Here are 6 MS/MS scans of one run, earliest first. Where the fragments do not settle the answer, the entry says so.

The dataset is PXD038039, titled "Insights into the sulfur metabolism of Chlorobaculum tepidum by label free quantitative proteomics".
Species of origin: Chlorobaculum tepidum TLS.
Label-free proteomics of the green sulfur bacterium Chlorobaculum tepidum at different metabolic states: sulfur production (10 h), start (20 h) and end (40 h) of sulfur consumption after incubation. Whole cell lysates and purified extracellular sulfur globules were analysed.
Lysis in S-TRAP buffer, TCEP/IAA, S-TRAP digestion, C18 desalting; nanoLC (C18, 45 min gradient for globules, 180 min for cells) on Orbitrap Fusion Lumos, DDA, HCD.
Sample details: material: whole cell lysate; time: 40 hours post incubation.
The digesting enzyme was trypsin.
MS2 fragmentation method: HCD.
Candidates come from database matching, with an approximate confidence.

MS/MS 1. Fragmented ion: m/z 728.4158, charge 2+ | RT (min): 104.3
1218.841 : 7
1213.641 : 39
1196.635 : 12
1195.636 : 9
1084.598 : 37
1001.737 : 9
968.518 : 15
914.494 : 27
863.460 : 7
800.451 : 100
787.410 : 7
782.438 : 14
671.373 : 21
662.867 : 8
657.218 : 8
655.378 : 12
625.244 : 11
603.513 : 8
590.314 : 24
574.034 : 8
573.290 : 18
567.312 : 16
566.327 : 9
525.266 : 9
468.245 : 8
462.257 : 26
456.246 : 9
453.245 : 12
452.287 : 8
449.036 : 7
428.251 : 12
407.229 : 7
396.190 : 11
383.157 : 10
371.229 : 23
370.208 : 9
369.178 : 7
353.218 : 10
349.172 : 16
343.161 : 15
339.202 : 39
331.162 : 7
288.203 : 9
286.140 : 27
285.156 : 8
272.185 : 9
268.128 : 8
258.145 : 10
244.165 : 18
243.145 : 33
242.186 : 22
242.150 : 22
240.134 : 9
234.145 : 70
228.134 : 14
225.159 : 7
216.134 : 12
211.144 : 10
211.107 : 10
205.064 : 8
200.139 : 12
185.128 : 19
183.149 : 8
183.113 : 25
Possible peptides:
  LKEGLNPLQLDSK picked at isotope +1 (very high, 99%)
Molecular formula: C64H111N17O21
Calculated monoisotopic mass: 1453.8140 Da
Precursor neutral mass: 1454.817 Da (M+1 peak)
Peak annotations:
1218.841 : 7 [n/a]
1213.641 : 39 [y11]
1196.635 : 12 [y11-H2O isotope]
1195.636 : 9 [y11-H2O]
1084.598 : 37 [y10]
1001.737 : 9 [n/a]
968.518 : 15 [n/a]
914.494 : 27 [y8]
863.460 : 7 [n/a]
800.451 : 100 [y7]
787.410 : 7 [n/a]
782.438 : 14 [y7-H2O]
671.373 : 21 [y12^2]
662.867 : 8 [n/a]
657.218 : 8 [n/a]
655.378 : 12 [b6]
625.244 : 11 [n/a]
603.513 : 8 [n/a]
590.314 : 24 [y5]
574.034 : 8 [n/a]
573.290 : 18 [y5-NH3]
567.312 : 16 [internal PLQLD]
566.327 : 9 [n/a]
525.266 : 9 [n/a]
468.245 : 8 [n/a]
462.257 : 26 [y4]
456.246 : 9 [n/a]
453.245 : 12 [internal NPLQ]
452.287 : 8 [internal PLQL]
449.036 : 7 [n/a]
428.251 : 12 [b4]
407.229 : 7 [n/a]
396.190 : 11 [n/a]
383.157 : 10 [n/a]
371.229 : 23 [b3]
370.208 : 9 [n/a]
369.178 : 7 [n/a]
353.218 : 10 [b3-H2O]
349.172 : 16 [y3]
343.161 : 15 [n/a]
339.202 : 39 [internal PLQ]
331.162 : 7 [y3-H2O]
288.203 : 9 [n/a]
286.140 : 27 [n/a]
285.156 : 8 [internal GLN]
272.185 : 9 [n/a]
268.128 : 8 [n/a]
258.145 : 10 [internal KE]
244.165 : 18 [n/a]
243.145 : 33 [n/a]
242.186 : 22 [b2]
242.150 : 22 [internal LQ]
240.134 : 9 [internal KE-H2O]
234.145 : 70 [y2]
228.134 : 14 [internal LN]
225.159 : 7 [b2-NH3]
216.134 : 12 [y2-H2O]
211.144 : 10 [internal PL]
211.107 : 10 [n/a]
205.064 : 8 [n/a]
200.139 : 12 [internal LN-CO]
185.128 : 19 [n/a]
183.149 : 8 [internal PL-CO]
183.113 : 25 [n/a]

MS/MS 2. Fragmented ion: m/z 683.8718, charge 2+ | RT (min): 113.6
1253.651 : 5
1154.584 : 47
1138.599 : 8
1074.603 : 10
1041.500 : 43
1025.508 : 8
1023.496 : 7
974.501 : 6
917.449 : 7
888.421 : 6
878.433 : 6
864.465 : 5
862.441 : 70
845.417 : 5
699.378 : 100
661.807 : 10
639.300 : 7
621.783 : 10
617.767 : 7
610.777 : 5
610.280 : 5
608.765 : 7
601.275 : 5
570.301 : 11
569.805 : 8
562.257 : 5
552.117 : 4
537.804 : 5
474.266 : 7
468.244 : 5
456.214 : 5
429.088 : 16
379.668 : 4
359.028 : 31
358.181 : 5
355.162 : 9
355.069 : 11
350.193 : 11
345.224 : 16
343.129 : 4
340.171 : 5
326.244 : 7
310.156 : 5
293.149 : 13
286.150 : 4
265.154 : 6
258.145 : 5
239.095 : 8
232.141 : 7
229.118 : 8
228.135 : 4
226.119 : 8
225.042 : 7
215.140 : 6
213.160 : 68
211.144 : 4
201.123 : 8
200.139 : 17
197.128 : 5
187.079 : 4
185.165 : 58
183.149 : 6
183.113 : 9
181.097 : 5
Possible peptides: none found
Precursor neutral mass: 1365.729 Da

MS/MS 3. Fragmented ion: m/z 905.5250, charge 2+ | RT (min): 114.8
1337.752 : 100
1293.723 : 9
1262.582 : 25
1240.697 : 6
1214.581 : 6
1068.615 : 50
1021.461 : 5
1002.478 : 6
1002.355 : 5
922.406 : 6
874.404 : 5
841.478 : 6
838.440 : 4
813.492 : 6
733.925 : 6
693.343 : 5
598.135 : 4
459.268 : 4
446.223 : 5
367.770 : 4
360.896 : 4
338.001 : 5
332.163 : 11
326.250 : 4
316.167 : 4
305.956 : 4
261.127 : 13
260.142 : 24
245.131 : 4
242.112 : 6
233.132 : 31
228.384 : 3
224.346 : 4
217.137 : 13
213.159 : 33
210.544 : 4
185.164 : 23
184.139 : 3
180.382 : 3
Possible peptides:
  VLMKPATPGTGLIAGGAVR picked at isotope +1 (high, 90%)
Molecular formula: C80H141N23O22S
Calculated monoisotopic mass: 1808.0342 Da
Precursor neutral mass: 1809.035 Da (M+1 peak)
Peak annotations:
1337.752 : 100 [y15]
1293.723 : 9 [n/a]
1262.582 : 25 [n/a]
1240.697 : 6 [y14]
1214.581 : 6 [n/a]
1068.615 : 50 [y12]
1021.461 : 5 [n/a]
1002.478 : 6 [n/a]
1002.355 : 5 [n/a]
922.406 : 6 [n/a]
874.404 : 5 [n/a]
841.478 : 6 [n/a]
838.440 : 4 [n/a]
813.492 : 6 [y9]
733.925 : 6 [n/a]
693.343 : 5 [n/a]
598.135 : 4 [n/a]
459.268 : 4 [y5]
446.223 : 5 [n/a]
367.770 : 4 [n/a]
360.896 : 4 [n/a]
338.001 : 5 [n/a]
332.163 : 11 [n/a]
326.250 : 4 [n/a]
316.167 : 4 [n/a]
305.956 : 4 [n/a]
261.127 : 13 [n/a]
260.142 : 24 [internal MK]
245.131 : 4 [internal LM]
242.112 : 6 [n/a]
233.132 : 31 [n/a]
228.384 : 3 [n/a]
224.346 : 4 [n/a]
217.137 : 13 [internal LM-CO]
213.159 : 33 [b2]
210.544 : 4 [n/a]
185.164 : 23 [a2]
184.139 : 3 [n/a]
180.382 : 3 [n/a]

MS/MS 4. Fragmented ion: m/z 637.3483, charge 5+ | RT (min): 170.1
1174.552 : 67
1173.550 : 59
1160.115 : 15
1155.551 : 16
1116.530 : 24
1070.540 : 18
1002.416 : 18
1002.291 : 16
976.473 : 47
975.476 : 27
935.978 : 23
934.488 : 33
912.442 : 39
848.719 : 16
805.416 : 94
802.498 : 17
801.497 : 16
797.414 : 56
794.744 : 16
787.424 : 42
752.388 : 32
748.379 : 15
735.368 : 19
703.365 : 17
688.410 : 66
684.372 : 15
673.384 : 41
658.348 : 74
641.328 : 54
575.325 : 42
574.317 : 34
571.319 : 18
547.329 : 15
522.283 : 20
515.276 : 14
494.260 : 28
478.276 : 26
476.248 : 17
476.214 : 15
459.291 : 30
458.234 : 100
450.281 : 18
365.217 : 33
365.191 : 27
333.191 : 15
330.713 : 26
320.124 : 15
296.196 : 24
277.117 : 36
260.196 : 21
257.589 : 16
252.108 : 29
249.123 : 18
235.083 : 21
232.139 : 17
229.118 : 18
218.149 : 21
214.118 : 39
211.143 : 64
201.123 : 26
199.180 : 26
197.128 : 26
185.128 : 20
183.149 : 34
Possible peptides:
  ILNHPLIPLVHHGM[+15.9949]VGKFNNFNVDAQLK picked at isotope +1 (high, 85%)
  something else (very low, 15%)
Molecular formula: C146H229N41O37S
Calculated monoisotopic mass: 3180.7019 Da
Precursor neutral mass: 3181.705 Da (M+1 peak)
Peak annotations:
1174.552 : 67 [n/a]
1173.550 : 59 [n/a]
1160.115 : 15 [n/a]
1155.551 : 16 [n/a]
1116.530 : 24 [n/a]
1070.540 : 18 [n/a]
1002.416 : 18 [n/a]
1002.291 : 16 [n/a]
976.473 : 47 [n/a]
975.476 : 27 [n/a]
935.978 : 23 [n/a]
934.488 : 33 [y8]
912.442 : 39 [n/a]
848.719 : 16 [n/a]
805.416 : 94 [n/a]
802.498 : 17 [b7 isotope]
801.497 : 16 [b7]
797.414 : 56 [y14^2]
794.744 : 16 [n/a]
787.424 : 42 [y7]
752.388 : 32 [n/a]
748.379 : 15 [n/a]
735.368 : 19 [n/a]
703.365 : 17 [n/a]
688.410 : 66 [b6]
684.372 : 15 [n/a]
673.384 : 41 [y6]
658.348 : 74 [n/a]
641.328 : 54 [n/a]
575.325 : 42 [b5]
574.317 : 34 [y5]
571.319 : 18 [n/a]
547.329 : 15 [b10-NH3^2]
522.283 : 20 [n/a]
515.276 : 14 [n/a]
494.260 : 28 [n/a]
478.276 : 26 [b4]
476.248 : 17 [n/a]
476.214 : 15 [internal FNVD]
459.291 : 30 [y4]
458.234 : 100 [n/a]
450.281 : 18 [a4]
365.217 : 33 [n/a]
365.191 : 27 [internal LNH]
333.191 : 15 [internal GKF]
330.713 : 26 [n/a]
320.124 : 15 [n/a]
296.196 : 24 [n/a]
277.117 : 36 [n/a]
260.196 : 21 [y2]
257.589 : 16 [n/a]
252.108 : 29 [n/a]
249.123 : 18 [n/a]
235.083 : 21 [n/a]
232.139 : 17 [n/a]
229.118 : 18 [n/a]
218.149 : 21 [n/a]
214.118 : 39 [n/a]
211.143 : 64 [n/a]
201.123 : 26 [n/a]
199.180 : 26 [a2]
197.128 : 26 [n/a]
185.128 : 20 [n/a]
183.149 : 34 [n/a]

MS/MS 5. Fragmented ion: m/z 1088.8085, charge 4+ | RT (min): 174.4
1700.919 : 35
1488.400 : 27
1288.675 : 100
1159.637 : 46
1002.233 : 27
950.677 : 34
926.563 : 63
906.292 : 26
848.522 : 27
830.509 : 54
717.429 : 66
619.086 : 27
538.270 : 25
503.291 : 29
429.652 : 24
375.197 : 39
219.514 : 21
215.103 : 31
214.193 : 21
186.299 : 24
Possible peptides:
  VDISEDENAYHLDAELPGIAKEQIALNIEDDVLTIKAER picked at isotope +2 (low, 55%)
  something else (low, 45%)
Precursor neutral mass: 4351.205 Da (M+2 peak)
Peak annotations:
1700.919 : 35 [n/a]
1488.400 : 27 [n/a]
1288.675 : 100 [y11]
1159.637 : 46 [y10]
1002.233 : 27 [n/a]
950.677 : 34 [n/a]
926.563 : 63 [n/a]
906.292 : 26 [n/a]
848.522 : 27 [n/a]
830.509 : 54 [y7]
717.429 : 66 [y6]
619.086 : 27 [n/a]
538.270 : 25 [n/a]
503.291 : 29 [y4]
429.652 : 24 [n/a]
375.197 : 39 [y3]
219.514 : 21 [n/a]
215.103 : 31 [b2]
214.193 : 21 [n/a]
186.299 : 24 [n/a]

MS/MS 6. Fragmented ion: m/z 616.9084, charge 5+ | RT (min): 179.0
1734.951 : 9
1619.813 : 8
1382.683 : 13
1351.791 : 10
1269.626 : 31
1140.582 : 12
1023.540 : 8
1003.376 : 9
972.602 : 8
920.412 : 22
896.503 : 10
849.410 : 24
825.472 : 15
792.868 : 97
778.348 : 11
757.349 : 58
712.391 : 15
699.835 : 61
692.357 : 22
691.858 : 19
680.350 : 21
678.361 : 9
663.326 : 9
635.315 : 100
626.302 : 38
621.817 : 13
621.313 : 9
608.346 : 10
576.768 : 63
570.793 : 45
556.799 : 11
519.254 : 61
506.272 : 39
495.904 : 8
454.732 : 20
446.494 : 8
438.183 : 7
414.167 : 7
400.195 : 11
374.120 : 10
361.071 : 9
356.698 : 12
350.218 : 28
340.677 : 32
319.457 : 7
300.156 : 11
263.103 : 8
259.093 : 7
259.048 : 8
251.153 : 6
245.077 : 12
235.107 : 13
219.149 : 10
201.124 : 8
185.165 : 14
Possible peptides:
  VIHPHQIADEEIIADFVDEIDEGYRR picked at isotope +1 (very high, 99%)
Molecular formula: C136H207N37O45
Calculated monoisotopic mass: 3078.5047 Da
Precursor neutral mass: 3079.506 Da (M+1 peak)
Peak annotations:
1734.951 : 9 [n/a]
1619.813 : 8 [n/a]
1382.683 : 13 [n/a]
1351.791 : 10 [n/a]
1269.626 : 31 [b11]
1140.582 : 12 [b10]
1023.540 : 8 [n/a]
1003.376 : 9 [n/a]
972.602 : 8 [n/a]
920.412 : 22 [n/a]
896.503 : 10 [b8]
849.410 : 24 [y14^2]
825.472 : 15 [b7]
792.868 : 97 [y13^2]
778.348 : 11 [y6-NH3]
757.349 : 58 [y12^2]
712.391 : 15 [b6]
699.835 : 61 [y11^2]
692.357 : 22 [b12^2 isotope]
691.858 : 19 [b12^2]
680.350 : 21 [y5]
678.361 : 9 [n/a]
663.326 : 9 [y5-NH3]
635.315 : 100 [b11^2]
626.302 : 38 [y10^2]
621.817 : 13 [n/a]
621.313 : 9 [n/a]
608.346 : 10 [n/a]
576.768 : 63 [y9^2]
570.793 : 45 [b10^2]
556.799 : 11 [n/a]
519.254 : 61 [y8^2]
506.272 : 39 [b9^2]
495.904 : 8 [n/a]
454.732 : 20 [y7^2]
446.494 : 8 [n/a]
438.183 : 7 [n/a]
414.167 : 7 [n/a]
400.195 : 11 [n/a]
374.120 : 10 [internal DEE]
361.071 : 9 [n/a]
356.698 : 12 [b6^2]
350.218 : 28 [b3]
340.677 : 32 [y5^2]
319.457 : 7 [n/a]
300.156 : 11 [internal IAD]
263.103 : 8 [internal DF]
259.093 : 7 [internal EE]
259.048 : 8 [n/a]
251.153 : 6 [n/a]
245.077 : 12 [internal DE]
235.107 : 13 [internal DF-CO]
219.149 : 10 [n/a]
201.124 : 8 [n/a]
185.165 : 14 [a2]